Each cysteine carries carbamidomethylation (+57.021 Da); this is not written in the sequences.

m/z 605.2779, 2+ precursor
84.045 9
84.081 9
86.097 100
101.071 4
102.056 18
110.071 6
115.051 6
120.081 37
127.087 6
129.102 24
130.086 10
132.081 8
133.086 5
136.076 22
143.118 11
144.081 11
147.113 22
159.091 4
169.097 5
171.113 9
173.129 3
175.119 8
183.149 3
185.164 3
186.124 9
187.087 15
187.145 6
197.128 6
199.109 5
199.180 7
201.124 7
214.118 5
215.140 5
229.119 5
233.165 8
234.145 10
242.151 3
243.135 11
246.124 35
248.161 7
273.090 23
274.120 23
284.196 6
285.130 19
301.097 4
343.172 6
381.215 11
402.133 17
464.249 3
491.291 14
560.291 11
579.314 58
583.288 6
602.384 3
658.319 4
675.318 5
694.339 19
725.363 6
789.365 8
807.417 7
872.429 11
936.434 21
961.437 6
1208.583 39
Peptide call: SWFNFM[Oxidation]FSK (99%)
Order taken from the database: S1-W2, F5-M6
Fragment matches:
* 147.113 = y1
* 234.145 = y2
* 381.215 = y3
* 675.318 = y5
* 789.365 = y6
* 936.434 = y7
* 274.120 = b2
* 129.102 = y1-H2O
* 130.086 = y1-NH3
* 464.249 = y4-CH4SO
* 725.363 = y6-CH4SO
* 872.429 = y7-CH4SO
* 246.124 = a2
* 84.081 = imm K-NH3
* 120.081 = imm F
* 159.091 = imm W

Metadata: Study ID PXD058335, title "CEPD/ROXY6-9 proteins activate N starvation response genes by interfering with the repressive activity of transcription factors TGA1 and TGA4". The sample was taken from Arabidopsis thaliana. Conditions of this sample: strain: Col-0; material: root; treatment: biotin 150 µM, 1 h; extract: streptavidin pull-down of biotinylated proteins. The digestion used trypsin. The instrument in this experiment was Q Exactive HF. The peak lists were processed by MaxQuant, which moves fragments of known charge to their 1+ m/z.